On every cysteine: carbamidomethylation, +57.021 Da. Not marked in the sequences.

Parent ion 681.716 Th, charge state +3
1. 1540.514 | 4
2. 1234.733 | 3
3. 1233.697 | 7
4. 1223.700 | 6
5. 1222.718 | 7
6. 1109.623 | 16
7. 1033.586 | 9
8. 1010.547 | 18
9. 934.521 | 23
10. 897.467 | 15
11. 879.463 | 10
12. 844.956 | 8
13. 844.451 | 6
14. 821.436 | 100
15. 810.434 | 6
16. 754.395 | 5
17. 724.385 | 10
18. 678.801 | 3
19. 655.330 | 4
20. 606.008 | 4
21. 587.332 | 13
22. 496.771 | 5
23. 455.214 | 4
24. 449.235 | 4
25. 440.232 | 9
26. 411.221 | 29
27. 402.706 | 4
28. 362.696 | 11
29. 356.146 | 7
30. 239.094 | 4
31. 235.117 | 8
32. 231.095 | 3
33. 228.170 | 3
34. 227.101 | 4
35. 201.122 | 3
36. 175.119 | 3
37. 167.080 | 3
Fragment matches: y1 (175.119), y5 (587.332), y6 (724.385), y6^2 (362.696), y7 (821.436), y7^2 (411.221), y8 (934.521), y9 (1033.586), y11 (1233.697), y15^2 (844.451), y16^3 (606.008), b8 (810.434), b9 (897.467), b9^2 (449.235), b10 (1010.547), b11 (1109.623), b12 (1222.718), y7-17^2 (402.706), b9-18 (879.463), b9-18^2 (440.232), b10-18^2 (496.771), int. SL (201.122), int. PE (227.101), int. VK (228.170), int. PH (235.117), int. PEE (356.146), int. PEEV (455.214), int. PEEVSL (655.330), y15^2+i (844.956)
Call: AGVKPEEVSLVIPHQANVR
Reliability: 0.99
Not ruled out: none
Formula: C90H151N27O27
Species: Aquifex aeolicus
Order taken from the database: A1-V3, P5-V8, Q15-V18

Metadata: This one is from Aquifex aeolicus. Conditions of this sample: strain: VF5; material: cells; medium: SME mineral medium with H2/CO2 and thiosulfate; time: late exponential phase; extract: soluble fraction. Protease for the digest: trypsin. The fragmentation method was HCD, and the measurements were made on Q Exactive.